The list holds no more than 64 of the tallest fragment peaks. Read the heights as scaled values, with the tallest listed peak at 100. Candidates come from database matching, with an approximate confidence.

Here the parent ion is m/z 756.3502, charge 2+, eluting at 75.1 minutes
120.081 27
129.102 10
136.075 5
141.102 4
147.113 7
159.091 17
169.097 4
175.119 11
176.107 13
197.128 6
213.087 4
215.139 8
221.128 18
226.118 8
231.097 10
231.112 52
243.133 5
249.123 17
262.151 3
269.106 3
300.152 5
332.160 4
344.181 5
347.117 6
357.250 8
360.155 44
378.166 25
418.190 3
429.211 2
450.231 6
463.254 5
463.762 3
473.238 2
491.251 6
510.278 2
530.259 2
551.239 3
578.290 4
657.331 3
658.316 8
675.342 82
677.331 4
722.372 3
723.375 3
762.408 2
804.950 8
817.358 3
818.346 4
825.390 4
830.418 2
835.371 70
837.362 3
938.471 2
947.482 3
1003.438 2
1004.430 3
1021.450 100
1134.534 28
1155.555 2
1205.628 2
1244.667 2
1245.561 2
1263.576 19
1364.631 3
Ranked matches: {"FTEIWC[Carbamidomethyl]PQSTSR": 0.99}
Modified residues: carbamidomethylation on C6
Elemental formula: C66H98N18O21S
Mass error: -1.1 ppm
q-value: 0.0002
From protein: Midasin (MDN1, Q9NU22)
Position in protein: 1540-1551
Organism: Homo sapiens
Precursor neutral mass: 1510.686 Da
Order taken from the database: S9-T10
Peak annotations:
120.081 27 F immonium
129.102 10 unassigned
136.075 5 unassigned
141.102 4 unassigned
147.113 7 unassigned
159.091 17 W immonium
169.097 4 unassigned
175.119 11 y1
176.107 13 unassigned
197.128 6 unassigned
213.087 4 internal TE-H2O
215.139 8 internal EI-CO
221.128 18 a2
226.118 8 internal PQ
231.097 10 internal TE
231.112 52 b2-H2O
243.133 5 internal EI
249.123 17 b2
262.151 3 y2
269.106 3 unassigned
300.152 5 unassigned
332.160 4 unassigned
344.181 5 internal TEI
347.117 6 internal WC[Carbamidomethyl]
357.250 8 unassigned
360.155 44 b3-H2O
378.166 25 b3
418.190 3 y7^2
429.211 2 internal EIW
450.231 6 y4
463.254 5 a4
463.762 3 unassigned
473.238 2 b4-H2O
491.251 6 b4
510.278 2 unassigned
530.259 2 internal TEIW
551.239 3 unassigned
578.290 4 y5
657.331 3 y6-H2O
658.316 8 y6-NH3
675.342 82 y6
677.331 4 b5
722.372 3 unassigned
723.375 3 unassigned
762.408 2 unassigned
804.950 8 unassigned
817.358 3 y7-H2O
818.346 4 y7-NH3
825.390 4 unassigned
830.418 2 unassigned
835.371 70 y7
837.362 3 b6
938.471 2 unassigned
947.482 3 unassigned
1003.438 2 y8-H2O
1004.430 3 y8-NH3
1021.450 100 y8
1134.534 28 y9
1155.555 2 unassigned
1205.628 2 unassigned
1244.667 2 unassigned
1245.561 2 y10-H2O
1263.576 19 y10
1364.631 3 y11

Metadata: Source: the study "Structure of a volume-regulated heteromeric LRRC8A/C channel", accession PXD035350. Species listed for the study: Homo sapiens and Mus musculus. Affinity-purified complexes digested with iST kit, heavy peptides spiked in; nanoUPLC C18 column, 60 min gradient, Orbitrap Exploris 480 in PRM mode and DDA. Protein digestion was performed with trypsin. The instrument in this experiment was Orbitrap Exploris 480.